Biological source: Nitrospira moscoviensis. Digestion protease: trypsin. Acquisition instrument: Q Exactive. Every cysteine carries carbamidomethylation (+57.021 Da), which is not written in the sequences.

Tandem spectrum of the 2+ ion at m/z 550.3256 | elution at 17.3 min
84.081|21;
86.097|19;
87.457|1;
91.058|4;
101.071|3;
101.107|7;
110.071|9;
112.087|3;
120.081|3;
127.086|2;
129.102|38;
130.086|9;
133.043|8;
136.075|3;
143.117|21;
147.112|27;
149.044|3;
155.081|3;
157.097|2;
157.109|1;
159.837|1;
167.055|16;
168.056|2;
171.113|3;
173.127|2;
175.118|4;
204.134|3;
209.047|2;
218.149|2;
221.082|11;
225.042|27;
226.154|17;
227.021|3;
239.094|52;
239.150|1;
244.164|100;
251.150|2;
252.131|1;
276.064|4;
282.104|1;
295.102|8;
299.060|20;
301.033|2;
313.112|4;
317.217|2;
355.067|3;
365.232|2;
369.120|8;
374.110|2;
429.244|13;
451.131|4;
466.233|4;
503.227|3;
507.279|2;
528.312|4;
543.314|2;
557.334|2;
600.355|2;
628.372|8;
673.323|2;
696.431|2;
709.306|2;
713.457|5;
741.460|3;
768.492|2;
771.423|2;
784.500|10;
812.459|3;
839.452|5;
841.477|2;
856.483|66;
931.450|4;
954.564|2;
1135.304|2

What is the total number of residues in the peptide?
The peptide is 10 residues long.

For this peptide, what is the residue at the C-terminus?
Lysine, i.e. K.

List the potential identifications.
RVTTVAIDPK
Certainty: 0.99

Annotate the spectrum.
mz,ion
84.081,K-NH3 immonium
86.097,L/I immonium
101.107,K immonium
112.087,R-NH3 immonium
129.102,y1-H2O
130.086,y1-NH3
147.112,y1
226.154,y2-H2O
239.150,b2-NH3
244.164,y2
543.314,y5
557.334,b5
628.372,b6
741.460,b7
839.452,b8-NH3
856.483,b8